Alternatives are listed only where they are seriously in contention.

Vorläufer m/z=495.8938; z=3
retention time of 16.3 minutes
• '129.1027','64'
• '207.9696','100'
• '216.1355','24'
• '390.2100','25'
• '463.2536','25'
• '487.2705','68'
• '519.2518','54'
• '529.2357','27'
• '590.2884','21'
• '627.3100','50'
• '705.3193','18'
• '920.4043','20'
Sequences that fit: {"GGSQVHSQDAESQR": "90%"}
Theoretical neutral mass: 1484.6604 Da | Matched intensity: 33% | Backbone bonds with an ion: 6 of 13 | Neutral mass: 1484.660 Da
Peak labels: 390.2100 -> y3, 519.2518 -> y4, 529.2357 -> y9^2+, 590.2884 -> y5, 705.3193 -> y6, 920.4043 -> y8

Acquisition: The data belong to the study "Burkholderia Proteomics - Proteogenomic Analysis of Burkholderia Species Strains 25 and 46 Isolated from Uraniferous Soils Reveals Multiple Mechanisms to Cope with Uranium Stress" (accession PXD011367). Material from Burkholderia sp. H5.7(2011) was analysed. Recorded for this sample: strain: SRS-46; genome: SAMN08567954; material: cells; treatment: untreated (no uranium); dose: 0 µM uranium; time: 1 day; medium: 4 M medium with 0.04% yeast extract. Proteins were proteolysed with trypsin. MS instrument: Q Exactive.